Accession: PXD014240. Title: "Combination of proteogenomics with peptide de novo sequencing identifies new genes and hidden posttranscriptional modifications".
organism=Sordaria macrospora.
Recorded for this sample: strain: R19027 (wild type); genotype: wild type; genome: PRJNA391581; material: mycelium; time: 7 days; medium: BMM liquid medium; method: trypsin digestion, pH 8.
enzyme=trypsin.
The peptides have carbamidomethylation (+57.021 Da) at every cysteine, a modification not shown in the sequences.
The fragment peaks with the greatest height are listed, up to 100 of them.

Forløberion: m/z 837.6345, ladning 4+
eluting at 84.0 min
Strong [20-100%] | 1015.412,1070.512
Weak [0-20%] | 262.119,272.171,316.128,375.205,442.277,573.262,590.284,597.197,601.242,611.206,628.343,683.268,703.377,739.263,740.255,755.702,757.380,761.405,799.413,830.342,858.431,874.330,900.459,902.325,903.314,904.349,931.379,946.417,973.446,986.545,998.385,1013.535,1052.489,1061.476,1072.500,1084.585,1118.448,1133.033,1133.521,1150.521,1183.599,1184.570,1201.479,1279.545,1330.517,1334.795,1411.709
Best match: HNDDEQYIWESSAGGTFNIIPDTEGEPLGR
Confidence in the match: fairly confident, 90%
Alternative assignments: -
PTMs: none
Calculated monoisotopic mass: 3346.5014 Da
Bonds covered: 13 of 29
Neutral mass: 3346.509 Da
Stretches of unproven order: H1-E5, S11-I19, G25-E26, P27-R30
Assigned peaks: 262.12 internal FN | 316.13 internal WE | 375.21 internal FNI | 442.28 y4 | 601.24 b9^2 | 611.21 b5 | 628.34 y6 | 739.26 b6 | 757.38 y7 | 858.43 y8 | 874.33 a7 | 902.33 b7 | 973.45 y9 | 998.39 b8-NH3 | 1015.41 b8 | 1052.49 y10-H2O | 1070.51 y10 | 1183.60 y11 | 1201.48 b9 | 1330.52 b10